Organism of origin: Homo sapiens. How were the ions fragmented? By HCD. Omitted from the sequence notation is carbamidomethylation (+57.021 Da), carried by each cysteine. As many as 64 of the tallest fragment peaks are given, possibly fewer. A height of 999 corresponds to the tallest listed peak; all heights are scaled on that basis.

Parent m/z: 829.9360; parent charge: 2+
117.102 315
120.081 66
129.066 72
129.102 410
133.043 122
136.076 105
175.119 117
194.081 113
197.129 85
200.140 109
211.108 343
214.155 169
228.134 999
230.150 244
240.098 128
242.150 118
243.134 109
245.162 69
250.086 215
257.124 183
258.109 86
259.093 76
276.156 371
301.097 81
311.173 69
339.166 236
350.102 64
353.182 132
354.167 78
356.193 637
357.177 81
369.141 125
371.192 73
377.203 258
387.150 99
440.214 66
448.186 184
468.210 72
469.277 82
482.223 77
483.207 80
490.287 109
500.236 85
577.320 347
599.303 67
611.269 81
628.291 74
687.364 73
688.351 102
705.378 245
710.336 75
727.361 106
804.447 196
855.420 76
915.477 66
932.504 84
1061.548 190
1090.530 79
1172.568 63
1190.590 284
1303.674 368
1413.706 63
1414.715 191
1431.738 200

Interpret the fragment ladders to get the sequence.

The precursor m/z of 829.9360 at charge 2+ translates to a neutral mass of 1657.857 Da.

y ladder, read from the C-terminal end, beginning with water plus a proton (19.018):
y2 276.156: +257.138 = perhaps E + K, or R + T (order unknown)
y3 377.203: +101.047 = T
y4 490.287: +113.084 = L/I
y5 577.320: +87.033 = S
y6 705.378: +128.058 = Q
y7 804.447: +99.069 = V
y8 932.504: +128.057 = Q
y9 1061.548: +129.044 = E
y10 1190.590: +129.042 = E
y11 1303.674: +113.084 = L/I
y12 1431.738: +128.064 = Q
Between the last y ion and the whole peptide (MH+): 227.13 = perhaps A + R, or L/I + N, or Q + V (order unknown)

b ions: N-terminus first, starting mass one proton (1.007):
b2 228.134: +227.127 = perhaps A + R, or L/I + N, or Q + V (order unknown)
b3 356.193: +128.059 = Q
b4 469.277: +113.084 = L/I
b6 727.361: +258.084 = perhaps E + E
b7 855.420: +128.059 = Q

Reading, N- to C-terminus: [227.127 Da]QLEEQVQSLT[257.138 Da] (unresolved stretches are given as masses). L stands for leucine or isoleucine, which have the same mass.

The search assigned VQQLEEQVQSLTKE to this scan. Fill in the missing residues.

VQ accounts for the 227.127 gap (calc. 227.127).
KE accounts for the 257.138 gap (calc. 257.138).
The peptide's calculated mass is 1657.852 Da.

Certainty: very strong
Fragment annotation:
- y2, 276.156
- y3, 377.203
- y4, 490.287
- y5, 577.320
- y6, 705.378
- y7, 804.447
- y8, 932.504
- y9, 1061.548
- y10, 1190.590
- y11, 1303.674
- y12, 1431.738
- b2, 228.134
- b3, 356.193
- b4, 469.277
- b6, 727.361
- b7, 855.420
- y6-H2O, 687.364
- y6-NH3, 688.351
- y8-NH3, 915.477
- y12-NH3, 1414.715
- b2-NH3, 211.108
- b3-NH3, 339.166
- b6-NH3, 710.336
- a2, 200.140
- int. QL-CO, 214.155
- int. TK, 230.150
- int. EQ-H2O, 240.098
- int. QL, 242.150
- int. LE, 243.134
- int. QQ, 257.124
- int. EQ, 258.109
- int. EE, 259.093
- int. QLE-H2O, 353.182
- int. EQV, 357.177
- int. EEQ-H2O, 369.141
- int. QLE, 371.192
- int. EEQ, 387.150
- int. QLEE, 500.236